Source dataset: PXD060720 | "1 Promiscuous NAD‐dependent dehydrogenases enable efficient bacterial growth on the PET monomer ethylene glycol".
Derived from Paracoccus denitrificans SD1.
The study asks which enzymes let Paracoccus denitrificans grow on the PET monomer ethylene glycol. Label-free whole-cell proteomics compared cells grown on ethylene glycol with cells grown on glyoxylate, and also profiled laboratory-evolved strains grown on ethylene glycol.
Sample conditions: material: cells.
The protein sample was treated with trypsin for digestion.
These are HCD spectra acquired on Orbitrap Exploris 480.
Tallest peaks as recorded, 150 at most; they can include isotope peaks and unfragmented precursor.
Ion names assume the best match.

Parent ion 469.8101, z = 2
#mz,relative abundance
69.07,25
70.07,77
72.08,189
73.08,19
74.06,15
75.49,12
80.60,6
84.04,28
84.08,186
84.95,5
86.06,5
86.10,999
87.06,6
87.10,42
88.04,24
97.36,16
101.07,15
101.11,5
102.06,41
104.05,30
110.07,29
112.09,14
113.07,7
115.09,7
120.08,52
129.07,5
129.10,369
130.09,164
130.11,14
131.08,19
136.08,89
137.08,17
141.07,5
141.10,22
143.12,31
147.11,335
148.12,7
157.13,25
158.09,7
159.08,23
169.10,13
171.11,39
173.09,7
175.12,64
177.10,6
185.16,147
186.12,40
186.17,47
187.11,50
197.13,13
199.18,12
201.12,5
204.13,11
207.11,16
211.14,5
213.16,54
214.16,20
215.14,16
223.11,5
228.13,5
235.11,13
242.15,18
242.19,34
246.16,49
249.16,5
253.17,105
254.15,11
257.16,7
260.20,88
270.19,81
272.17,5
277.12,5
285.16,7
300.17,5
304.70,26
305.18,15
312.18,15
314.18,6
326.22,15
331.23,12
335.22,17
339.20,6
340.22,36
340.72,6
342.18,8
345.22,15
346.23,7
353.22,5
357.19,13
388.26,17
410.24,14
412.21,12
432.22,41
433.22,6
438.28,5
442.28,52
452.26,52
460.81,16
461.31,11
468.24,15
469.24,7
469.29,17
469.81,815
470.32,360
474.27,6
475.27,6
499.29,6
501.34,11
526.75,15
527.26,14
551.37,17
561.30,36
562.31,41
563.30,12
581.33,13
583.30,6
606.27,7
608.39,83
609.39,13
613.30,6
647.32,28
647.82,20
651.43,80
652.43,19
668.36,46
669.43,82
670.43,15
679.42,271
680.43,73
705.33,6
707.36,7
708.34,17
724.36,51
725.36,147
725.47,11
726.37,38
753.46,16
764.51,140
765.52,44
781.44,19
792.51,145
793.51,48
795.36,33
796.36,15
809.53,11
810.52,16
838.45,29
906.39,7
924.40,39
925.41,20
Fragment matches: immonium P = 70.07; immonium K-NH3 = 84.08; immonium L/I = 86.10; immonium L/I iso1 = 87.10; GA-CO internal = 101.07; immonium K = 101.11; immonium R-NH3 = 112.09; GA internal = 129.07; y1-H2O+ = 129.10; y1-NH3+ = 130.09; y1-H2O+ iso1 = 130.11; PA-CO internal = 141.10; LG-CO internal = 143.12; y1+ = 147.11; y1+ iso1 = 148.12; PA internal = 169.10; LG internal = 171.11; ALG internal = 242.15; y2-H2O+ = 242.19; b2-NH3+ = 253.17; y2+ = 260.20; b2+ = 270.19; b6++ = 304.70; y3+ = 331.23; y7++ = 335.22; PALG internal = 339.20; b7++ = 340.22; b7++ iso1 = 340.72; y4+ = 388.26; PALGA internal = 410.24; b4+ = 438.28; precursor-H2O++ = 460.81; precursor-H2O++ iso1 = 461.31; precursor++ = 469.81; y5+ = 501.34; b5+ = 551.37; b6+ = 608.39; b6+ iso1 = 609.39; a7+ = 651.43; a7+ iso1 = 652.43; y7+ = 669.43; y7+ iso1 = 670.43; b7+ = 679.42; b7+ iso1 = 680.43; a8+ = 764.51; a8+ iso1 = 765.52; b8+ = 792.51; b8+ iso1 = 793.51
Sequences that fit:
1. LRPALGALK, probability 0.99
Calculated mass: 937.6073 Da | Matched intensity: 63% | Cleavages seen: 6 of 8 | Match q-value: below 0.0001 | Source protein: Glutamate--tRNA ligase 2 (gltX2, A1B8E0) | Position in protein: 347-355 | Order not shown by the fragments: L1-R2, P3-A4
Apparently also in the isolation window: VLYSEIGR (2+, m/z 468.76): y1+ = 175.12; b2+ = 213.16; y3+ = 345.22; y4+ = 474.27; y5+ = 561.30; y6+ = 724.36